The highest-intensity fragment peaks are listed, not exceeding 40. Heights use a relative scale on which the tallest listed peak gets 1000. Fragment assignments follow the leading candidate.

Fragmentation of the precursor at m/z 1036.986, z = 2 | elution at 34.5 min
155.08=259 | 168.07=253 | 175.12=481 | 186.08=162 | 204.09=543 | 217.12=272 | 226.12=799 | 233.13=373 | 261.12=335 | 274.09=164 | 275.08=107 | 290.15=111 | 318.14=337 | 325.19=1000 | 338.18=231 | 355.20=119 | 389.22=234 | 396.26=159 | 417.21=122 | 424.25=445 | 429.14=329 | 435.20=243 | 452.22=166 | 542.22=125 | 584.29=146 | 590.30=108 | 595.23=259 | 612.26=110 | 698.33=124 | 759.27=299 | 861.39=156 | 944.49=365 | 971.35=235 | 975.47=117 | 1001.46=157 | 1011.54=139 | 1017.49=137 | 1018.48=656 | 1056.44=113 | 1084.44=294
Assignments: {"b_3": 429.14, "b_6": 759.27, "b_9": 1084.44, "b_8": 971.35, "b_4": 542.22, "a_9": 1056.44}
Proposed peptides:
- MC(cam)HIGC(cam)PDIPSLGLGPYVS - 80%
- other - 20%
Observed mass: 2071.957 Da

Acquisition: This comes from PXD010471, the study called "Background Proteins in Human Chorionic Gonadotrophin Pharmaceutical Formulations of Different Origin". Species of origin: Homo sapiens. The digestion used trypsin. The instrument in this experiment was Q Exactive; ions were fragmented by HCD.